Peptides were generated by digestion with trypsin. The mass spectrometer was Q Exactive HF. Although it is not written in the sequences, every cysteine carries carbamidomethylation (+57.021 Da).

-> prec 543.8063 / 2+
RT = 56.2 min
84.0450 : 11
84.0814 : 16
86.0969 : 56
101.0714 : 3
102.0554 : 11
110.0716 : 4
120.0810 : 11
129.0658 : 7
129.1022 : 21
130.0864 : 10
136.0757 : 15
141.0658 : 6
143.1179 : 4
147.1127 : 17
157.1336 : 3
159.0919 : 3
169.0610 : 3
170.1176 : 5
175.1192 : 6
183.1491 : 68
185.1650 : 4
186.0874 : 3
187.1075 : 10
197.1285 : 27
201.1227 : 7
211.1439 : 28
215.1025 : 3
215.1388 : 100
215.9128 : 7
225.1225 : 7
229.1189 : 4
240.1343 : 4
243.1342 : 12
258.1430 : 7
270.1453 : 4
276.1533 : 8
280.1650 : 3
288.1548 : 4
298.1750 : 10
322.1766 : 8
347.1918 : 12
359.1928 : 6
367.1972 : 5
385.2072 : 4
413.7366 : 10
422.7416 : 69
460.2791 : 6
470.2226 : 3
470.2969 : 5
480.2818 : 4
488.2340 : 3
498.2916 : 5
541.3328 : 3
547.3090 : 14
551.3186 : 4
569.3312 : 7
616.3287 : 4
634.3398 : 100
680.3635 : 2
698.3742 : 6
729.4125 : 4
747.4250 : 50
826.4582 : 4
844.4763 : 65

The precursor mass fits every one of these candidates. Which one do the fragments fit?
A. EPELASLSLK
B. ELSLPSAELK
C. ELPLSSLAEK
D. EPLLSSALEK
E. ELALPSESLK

ELPLSSLAEK, labeled C. b and y ion matches: 1 for A, 7 for B, 10 for C, 7 for D and 4 for E.

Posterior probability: 99%
Marked peaks: 84.0450 [E-H2O immonium] | 84.0814 [K-NH3 immonium] | 86.0969 [L/I immonium] | 102.0554 [a1] | 129.1022 [y1-H2O] | 130.0864 [y1-NH3] | 147.1127 [y1] | 183.1491 [int LP-CO] | 201.1227 [int LS] | 211.1439 [int LP] | 215.1388 [a2] | 225.1225 [b2-H2O] | 243.1342 [b2] | 258.1430 [y2-H2O] | 270.1453 [int LSS-H2O] | 276.1533 [y2] | 280.1650 [int PLS-H2O] | 288.1548 [int LSS] | 298.1750 [int PLS] | 322.1766 [b3-H2O] | 347.1918 [y3] | 359.1928 [int SSLA] | 385.2072 [int PLSS] | 413.7366 [y8-H2O++] | 422.7416 [y8++] | 460.2791 [y4] | 498.2916 [int PLSSL] | 547.3090 [y5] | 569.3312 [int PLSSLA] | 616.3287 [y6-H2O] | 634.3398 [y6] | 729.4125 [y7-H2O] | 747.4250 [y7] | 826.4582 [y8-H2O] | 844.4763 [y8]